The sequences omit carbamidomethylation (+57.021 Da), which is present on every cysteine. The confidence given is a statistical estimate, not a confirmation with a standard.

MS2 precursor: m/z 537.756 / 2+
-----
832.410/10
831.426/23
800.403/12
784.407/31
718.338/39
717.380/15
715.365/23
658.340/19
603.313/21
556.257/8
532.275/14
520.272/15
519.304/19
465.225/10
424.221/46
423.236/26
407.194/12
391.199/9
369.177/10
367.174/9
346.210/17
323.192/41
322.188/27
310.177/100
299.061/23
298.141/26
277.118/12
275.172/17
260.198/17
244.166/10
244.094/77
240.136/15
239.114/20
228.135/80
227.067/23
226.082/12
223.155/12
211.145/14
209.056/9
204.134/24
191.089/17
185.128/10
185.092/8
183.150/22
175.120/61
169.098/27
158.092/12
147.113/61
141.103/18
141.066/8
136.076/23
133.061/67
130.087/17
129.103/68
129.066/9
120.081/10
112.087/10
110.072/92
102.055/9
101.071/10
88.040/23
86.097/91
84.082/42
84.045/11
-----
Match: DQLDAGEAAGK (confident)
PTMs: none; Protein: DNA primase (SRIMR7_32500, A0ABY3Z9P8); Organism: Streptomyces rimosus; Observed mass: 1073.497 Da
Ions assigned: immonium E-H2O 84.045 | immonium K-NH3 84.082 | immonium L/I 86.097 | a1 88.040 | immonium Q 101.071 | immonium E 102.055 | y1-H2O 129.103 | y1-NH3 130.087 | y1 147.113 | y2 204.134 | b2-H2O 226.082 | b2-NH3 227.067 | b2 244.094 | y3 275.172 | y4 346.210 | y6 532.275 | y7 603.313 | y8 718.338 | y9 831.426

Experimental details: This one is from Streptomyces rimosus subsp. rimosus. Experimental condition: material: cells. Digestion: trypsin. The spectra were recorded on Q Exactive HF. The peak lists were processed by MaxQuant, which moves fragments of known charge to their 1+ m/z.